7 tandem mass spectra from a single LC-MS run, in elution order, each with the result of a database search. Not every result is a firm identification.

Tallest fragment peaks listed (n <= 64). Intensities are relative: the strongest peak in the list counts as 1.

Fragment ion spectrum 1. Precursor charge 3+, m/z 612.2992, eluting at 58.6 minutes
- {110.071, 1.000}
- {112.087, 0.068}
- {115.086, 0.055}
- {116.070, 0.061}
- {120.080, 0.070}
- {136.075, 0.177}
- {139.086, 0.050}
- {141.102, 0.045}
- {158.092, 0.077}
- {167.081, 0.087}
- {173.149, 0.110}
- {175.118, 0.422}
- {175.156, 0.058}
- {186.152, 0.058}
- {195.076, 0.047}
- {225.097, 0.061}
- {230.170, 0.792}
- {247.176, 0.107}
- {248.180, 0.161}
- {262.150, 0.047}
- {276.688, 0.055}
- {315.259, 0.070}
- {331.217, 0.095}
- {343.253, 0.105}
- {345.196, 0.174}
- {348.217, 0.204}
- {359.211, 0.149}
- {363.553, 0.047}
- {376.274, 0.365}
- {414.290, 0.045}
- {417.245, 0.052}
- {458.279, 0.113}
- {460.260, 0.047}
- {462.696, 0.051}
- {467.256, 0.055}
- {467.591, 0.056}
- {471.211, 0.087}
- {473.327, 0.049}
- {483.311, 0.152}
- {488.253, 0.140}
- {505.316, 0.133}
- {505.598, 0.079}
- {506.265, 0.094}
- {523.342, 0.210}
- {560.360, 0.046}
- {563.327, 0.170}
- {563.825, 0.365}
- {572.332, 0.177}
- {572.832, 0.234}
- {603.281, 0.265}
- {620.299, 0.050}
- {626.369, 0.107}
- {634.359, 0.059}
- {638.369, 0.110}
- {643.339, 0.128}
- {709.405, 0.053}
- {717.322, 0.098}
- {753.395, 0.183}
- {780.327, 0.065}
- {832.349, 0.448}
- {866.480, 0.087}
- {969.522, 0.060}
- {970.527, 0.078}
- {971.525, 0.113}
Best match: [TMT6plex]-EEN[Deamidated]NDHLDDFK[TMT6plex]
Match probability: 0.95
Could also be: nothing close
Modifications: a TMT 6/10/11-plex tag on the N-terminus, deamidation on N3 and a TMT 6/10/11-plex tag on K11 | Explained intensity: 45% | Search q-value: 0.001
Matched peaks:
y1: 376.274
y2: 523.342
y3: 638.369
y4: 753.395
y5: 866.480
b1: 359.211
b2: 488.253
b3: 603.281
b4: 717.322
b5: 832.349
a1: 331.217
a2: 460.260
imm. H: 110.071
imm. F: 120.080
cleaved tag: 230.170

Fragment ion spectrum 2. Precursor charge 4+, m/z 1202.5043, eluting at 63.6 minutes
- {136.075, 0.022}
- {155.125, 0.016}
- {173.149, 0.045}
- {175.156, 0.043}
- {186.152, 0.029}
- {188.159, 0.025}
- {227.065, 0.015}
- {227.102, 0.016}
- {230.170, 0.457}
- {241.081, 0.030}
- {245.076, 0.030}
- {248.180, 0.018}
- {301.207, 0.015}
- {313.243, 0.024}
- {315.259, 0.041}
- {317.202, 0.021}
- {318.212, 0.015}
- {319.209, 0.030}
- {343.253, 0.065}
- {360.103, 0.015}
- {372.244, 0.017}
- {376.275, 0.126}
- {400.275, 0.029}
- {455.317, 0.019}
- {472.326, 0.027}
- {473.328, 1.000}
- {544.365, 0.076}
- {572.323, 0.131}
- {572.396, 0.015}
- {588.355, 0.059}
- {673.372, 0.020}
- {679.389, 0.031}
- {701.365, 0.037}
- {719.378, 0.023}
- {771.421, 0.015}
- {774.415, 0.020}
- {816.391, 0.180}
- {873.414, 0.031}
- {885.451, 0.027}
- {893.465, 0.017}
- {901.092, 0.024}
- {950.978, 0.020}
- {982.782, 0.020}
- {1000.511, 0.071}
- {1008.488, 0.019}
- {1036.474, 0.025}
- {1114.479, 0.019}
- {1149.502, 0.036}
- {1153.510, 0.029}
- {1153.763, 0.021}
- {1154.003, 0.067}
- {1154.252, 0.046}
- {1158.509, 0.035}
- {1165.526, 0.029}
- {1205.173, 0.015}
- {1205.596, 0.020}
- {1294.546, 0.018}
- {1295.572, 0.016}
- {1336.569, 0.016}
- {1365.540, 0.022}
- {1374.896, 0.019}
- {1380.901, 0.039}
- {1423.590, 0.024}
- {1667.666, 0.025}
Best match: [TMT6plex]-LGGDEDGYEEEEDENS[Phospho]RQSEDDDS[Phospho]ETEK[TMT6plex]PEADDPK[TMT6plex] with an M+1 precursor
Match probability: 0.35
Could also be: [TMT6plex]-LGGDEDGYEEEEDENSRQS[Phospho]EDDDS[Phospho]ETEK[TMT6plex]PEADDPK[TMT6plex] with an M+1 precursor 0.35; [TMT6plex]-LGGDEDGYEEEEDENS[Phospho]RQSEDDDSET[Phospho]EK[TMT6plex]PEADDPK[TMT6plex] with an M+1 precursor 0.15; [TMT6plex]-LGGDEDGYEEEEDENSRQS[Phospho]EDDDSET[Phospho]EK[TMT6plex]PEADDPK[TMT6plex] with an M+1 precursor 0.15
Matched peaks, taking the likeliest candidate:
y1: 376.275
y2: 473.328
y3: 588.355
y5: 774.415
y7: 1000.511
y8++: 679.389
b1: 343.253
b2: 400.275
b4: 572.323
b5: 701.365
b6: 816.391
b7: 873.414
b8: 1036.474
b9: 1165.526
b13: 1667.666
y2-H2O: 455.317
y6-H2O: 885.451
y12-H3PO4++: 893.465
y13-H3PO4++: 950.978
y14-H3PO4++: 1008.488
a1: 315.259
a5: 673.372
int. DE-H2O: 227.065
int. PE: 227.102
int. DE: 245.076
int. DED: 360.103
imm. Y: 136.075
cleaved tag: 230.170

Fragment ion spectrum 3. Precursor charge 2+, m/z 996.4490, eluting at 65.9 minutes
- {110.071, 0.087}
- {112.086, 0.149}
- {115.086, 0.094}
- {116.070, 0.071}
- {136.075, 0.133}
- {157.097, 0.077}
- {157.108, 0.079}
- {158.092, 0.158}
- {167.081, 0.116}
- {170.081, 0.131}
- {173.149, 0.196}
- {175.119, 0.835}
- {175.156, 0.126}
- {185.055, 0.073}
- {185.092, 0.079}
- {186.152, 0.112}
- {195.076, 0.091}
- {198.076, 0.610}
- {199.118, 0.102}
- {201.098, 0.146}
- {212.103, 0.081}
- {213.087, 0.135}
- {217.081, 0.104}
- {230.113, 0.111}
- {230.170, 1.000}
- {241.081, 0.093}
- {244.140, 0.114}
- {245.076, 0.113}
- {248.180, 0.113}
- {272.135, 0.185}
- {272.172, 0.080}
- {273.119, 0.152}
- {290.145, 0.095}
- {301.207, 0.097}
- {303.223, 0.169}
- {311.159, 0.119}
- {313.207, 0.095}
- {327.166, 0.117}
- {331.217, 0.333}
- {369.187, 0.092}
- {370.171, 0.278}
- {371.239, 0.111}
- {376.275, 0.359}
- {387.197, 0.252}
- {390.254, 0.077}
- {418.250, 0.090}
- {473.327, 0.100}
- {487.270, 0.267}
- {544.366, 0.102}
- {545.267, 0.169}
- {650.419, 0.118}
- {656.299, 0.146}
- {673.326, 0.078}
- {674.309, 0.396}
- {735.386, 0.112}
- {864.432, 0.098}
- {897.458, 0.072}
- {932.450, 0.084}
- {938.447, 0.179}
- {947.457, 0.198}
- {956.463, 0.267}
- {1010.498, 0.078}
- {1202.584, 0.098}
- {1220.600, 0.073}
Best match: [TMT6plex]-TSSFTEQLDEGT[Phospho]PN[Deamidated]R
Match probability: 0.75
Could also be: nothing close
Matched peaks:
y1: 175.119
y2: 290.145
y3: 387.197
b1: 331.217
b2: 418.250
b7: 1010.498
y1-H2O: 157.108
y1-NH3: 158.092
y2-H2O: 272.135
y2-NH3: 273.119
y3-H2O: 369.187
y3-NH3: 370.171
y6-H3PO4: 656.299
b3-H2O: 487.270
b5-H2O: 735.386
b6-H2O: 864.432
b9-H2O: 1220.600
a1: 303.223
a2: 390.254
parent-H3PO4++: 947.457
imm. R-NH3: 112.086
cleaved tag: 230.170

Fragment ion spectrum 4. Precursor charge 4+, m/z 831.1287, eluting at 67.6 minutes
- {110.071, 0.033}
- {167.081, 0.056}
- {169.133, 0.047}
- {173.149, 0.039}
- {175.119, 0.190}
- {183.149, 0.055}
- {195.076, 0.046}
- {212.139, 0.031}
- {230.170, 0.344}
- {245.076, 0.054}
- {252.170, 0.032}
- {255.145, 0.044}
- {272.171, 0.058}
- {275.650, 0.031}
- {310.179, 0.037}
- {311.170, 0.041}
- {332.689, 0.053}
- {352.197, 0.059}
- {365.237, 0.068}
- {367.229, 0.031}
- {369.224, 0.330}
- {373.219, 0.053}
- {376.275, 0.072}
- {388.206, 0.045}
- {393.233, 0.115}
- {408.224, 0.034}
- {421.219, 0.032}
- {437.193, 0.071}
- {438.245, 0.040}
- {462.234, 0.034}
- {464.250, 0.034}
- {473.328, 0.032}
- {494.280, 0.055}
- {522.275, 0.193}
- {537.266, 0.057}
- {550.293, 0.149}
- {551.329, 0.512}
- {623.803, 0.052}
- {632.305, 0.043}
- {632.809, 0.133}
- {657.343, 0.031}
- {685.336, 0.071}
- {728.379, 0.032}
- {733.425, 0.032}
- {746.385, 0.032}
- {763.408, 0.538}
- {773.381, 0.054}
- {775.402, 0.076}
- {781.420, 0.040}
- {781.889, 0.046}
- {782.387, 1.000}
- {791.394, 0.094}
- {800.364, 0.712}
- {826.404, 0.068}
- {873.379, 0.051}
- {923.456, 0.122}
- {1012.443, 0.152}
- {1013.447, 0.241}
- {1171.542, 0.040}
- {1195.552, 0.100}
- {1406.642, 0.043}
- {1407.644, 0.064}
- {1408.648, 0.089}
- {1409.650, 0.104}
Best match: [TMT6plex]-HGGS[Phospho]PQPLATT[Phospho]PLSQEPVNPPSEAS[Phospho]PTR
Match probability: 0.45
Could also be: [TMT6plex]-HGGS[Phospho]PQPLATTPLS[Phospho]QEPVNPPSEAS[Phospho]PTR 0.15; [TMT6plex]-HGGS[Phospho]PQPLAT[Phospho]TPLSQEPVNPPSEAS[Phospho]PTR 0.10; [TMT6plex]-HGGS[Phospho]PQPLATT[Phospho]PLSQEPVNPPS[Phospho]EASPTR 0.10
Matched peaks, taking the likeliest candidate:
y1: 175.119
y3: 373.219
b1: 367.229
b6: 873.379
b6++: 437.193
y8-H3PO4: 826.404
y9-H3PO4: 923.456
y9-H3PO4++: 462.234
b4-H3PO4: 550.293
b4-H3PO4++: 275.650
b6-H3PO4: 775.402
b6-H3PO4++: 388.206
imm. H: 110.071
cleaved tag: 230.170

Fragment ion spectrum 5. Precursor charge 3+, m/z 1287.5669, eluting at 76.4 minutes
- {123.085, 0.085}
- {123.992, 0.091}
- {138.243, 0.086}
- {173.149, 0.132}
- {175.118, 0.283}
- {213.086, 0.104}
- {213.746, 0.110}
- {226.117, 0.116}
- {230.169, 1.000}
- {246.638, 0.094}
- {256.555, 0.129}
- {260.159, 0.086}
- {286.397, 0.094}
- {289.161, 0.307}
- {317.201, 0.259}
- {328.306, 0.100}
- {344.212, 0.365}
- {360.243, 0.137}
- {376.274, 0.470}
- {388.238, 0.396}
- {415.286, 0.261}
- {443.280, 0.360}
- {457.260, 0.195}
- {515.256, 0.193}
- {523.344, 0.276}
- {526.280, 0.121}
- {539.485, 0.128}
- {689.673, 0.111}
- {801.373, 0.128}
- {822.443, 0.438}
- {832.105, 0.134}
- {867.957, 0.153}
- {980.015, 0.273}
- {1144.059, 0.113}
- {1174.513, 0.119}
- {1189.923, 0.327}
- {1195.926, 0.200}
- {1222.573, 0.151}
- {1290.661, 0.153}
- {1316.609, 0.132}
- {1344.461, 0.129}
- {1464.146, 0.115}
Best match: [TMT6plex]-SAS[Phospho]S[Phospho]ES[Phospho]EAENLEAQPQSTVRPEEIPPIPENR
Match probability: 0.60
Could also be: nothing close
Matched peaks:
y1: 175.118
y2: 289.161
y4: 515.256
y7: 822.443
y11: 1290.661
y17++: 980.015
b1: 317.201
b2: 388.238
b3-H3PO4: 457.260
a2: 360.243
cleaved tag: 230.169

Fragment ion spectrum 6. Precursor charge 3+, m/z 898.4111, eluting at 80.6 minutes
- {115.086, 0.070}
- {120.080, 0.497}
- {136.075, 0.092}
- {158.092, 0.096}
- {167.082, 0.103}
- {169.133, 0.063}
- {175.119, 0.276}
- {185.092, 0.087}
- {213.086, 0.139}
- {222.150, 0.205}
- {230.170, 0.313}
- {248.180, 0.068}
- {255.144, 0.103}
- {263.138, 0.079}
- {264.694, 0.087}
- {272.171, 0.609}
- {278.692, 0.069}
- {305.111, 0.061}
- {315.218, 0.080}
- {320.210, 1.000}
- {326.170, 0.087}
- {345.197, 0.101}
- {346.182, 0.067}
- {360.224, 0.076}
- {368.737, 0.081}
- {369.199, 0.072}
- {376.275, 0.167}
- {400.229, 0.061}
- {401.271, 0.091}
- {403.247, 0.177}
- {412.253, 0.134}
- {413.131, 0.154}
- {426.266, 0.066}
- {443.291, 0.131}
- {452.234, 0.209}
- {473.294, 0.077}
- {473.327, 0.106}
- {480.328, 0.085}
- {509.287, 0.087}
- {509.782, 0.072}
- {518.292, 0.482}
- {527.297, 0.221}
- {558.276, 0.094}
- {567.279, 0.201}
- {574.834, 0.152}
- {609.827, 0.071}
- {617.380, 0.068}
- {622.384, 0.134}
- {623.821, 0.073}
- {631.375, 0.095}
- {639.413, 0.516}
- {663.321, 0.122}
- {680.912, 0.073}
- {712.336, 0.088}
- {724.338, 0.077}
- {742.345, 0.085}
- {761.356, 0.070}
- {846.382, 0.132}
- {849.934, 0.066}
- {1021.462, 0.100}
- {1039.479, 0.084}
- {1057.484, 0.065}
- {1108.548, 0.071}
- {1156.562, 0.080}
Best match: [TMT6plex]-GRLT[Phospho]PSPDIIVLS[Phospho]DNEASS[Phospho]PR
Match probability: 0.90
Could also be: [TMT6plex]-GRLT[Phospho]PSPDIIVLS[Phospho]DNEAS[Phospho]SPR 0.05
Modifications: a TMT 6/10/11-plex tag on the N-terminus, phosphorylation on T4, phosphorylation on S13 and phosphorylation on S19 | Explained intensity: 59%
Matched peaks, taking the likeliest candidate:
y1: 175.119
y2: 272.171
b2: 443.291
b2++: 222.150
b3++: 278.692
b4++: 369.199
b8++: 567.279
b9++: 623.821
y1-NH3: 158.092
y2-NH3: 255.144
y7-H3PO4: 742.345
b2-NH3: 426.266
b4-H3PO4: 639.413
b4-H3PO4++: 320.210
b5-H3PO4++: 368.737
b6-H3PO4++: 412.253
b6-H2O++: 452.234
b8-H3PO4++: 518.292
b8-H2O++: 558.276
b9-H3PO4++: 574.834
b10-H3PO4++: 631.375
b11-H3PO4++: 680.912
int. PS-H2O: 167.082
int. PS: 185.092
int. PD: 213.086
int. PDI: 326.170
cleaved tag: 230.170

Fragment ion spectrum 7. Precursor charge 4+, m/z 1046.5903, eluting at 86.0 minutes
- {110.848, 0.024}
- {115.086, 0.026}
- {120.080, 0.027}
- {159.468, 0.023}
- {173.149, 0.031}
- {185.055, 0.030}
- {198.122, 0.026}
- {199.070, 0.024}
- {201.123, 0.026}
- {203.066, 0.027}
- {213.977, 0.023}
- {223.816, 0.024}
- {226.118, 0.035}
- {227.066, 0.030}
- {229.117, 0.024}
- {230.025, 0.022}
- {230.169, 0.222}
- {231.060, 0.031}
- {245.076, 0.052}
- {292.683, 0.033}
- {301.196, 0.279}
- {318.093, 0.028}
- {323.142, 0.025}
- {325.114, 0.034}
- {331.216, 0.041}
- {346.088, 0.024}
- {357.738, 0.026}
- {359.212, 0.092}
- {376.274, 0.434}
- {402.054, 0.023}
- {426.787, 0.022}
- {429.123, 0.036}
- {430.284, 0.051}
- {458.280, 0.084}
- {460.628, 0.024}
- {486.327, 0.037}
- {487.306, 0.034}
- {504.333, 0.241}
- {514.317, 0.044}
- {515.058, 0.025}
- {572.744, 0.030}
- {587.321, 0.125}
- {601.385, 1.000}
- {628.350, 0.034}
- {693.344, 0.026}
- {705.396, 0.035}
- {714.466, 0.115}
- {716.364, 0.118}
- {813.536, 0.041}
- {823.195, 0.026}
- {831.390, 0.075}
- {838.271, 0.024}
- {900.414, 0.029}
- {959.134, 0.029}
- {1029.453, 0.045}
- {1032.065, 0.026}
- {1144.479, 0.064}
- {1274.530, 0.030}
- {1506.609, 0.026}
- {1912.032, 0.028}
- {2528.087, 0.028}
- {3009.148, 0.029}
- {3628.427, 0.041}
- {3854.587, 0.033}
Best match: [TMT6plex]-EGK[TMT6plex]AQEPSAAIPK[TMT6plex]VM[Oxidation]QQQQQTTQQQLPQK[TMT6plex] with an M+2 precursor
Match probability: 0.50
Could also be: nothing close
Matched peaks:
y1: 376.274
y2: 504.333
y3: 601.385
y3++: 301.196
y4: 714.466
y4++: 357.738
b1: 359.212
y2-NH3: 487.306
y3-NH3++: 292.683
b10-H2O++: 705.396
a1: 331.216
int. PQ-CO: 198.122
int. PQ: 226.118
cleaved tag: 230.169

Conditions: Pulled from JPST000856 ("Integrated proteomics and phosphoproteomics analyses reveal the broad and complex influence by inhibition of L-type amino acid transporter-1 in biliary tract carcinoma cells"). Sample: Homo sapiens. Sample details: strain: KKU-055; material: biliary tract cancer cells; extract: IMAC phosphopeptide enrichment. The digest was prepared with trypsin. Instrument for these spectra: Q Exactive.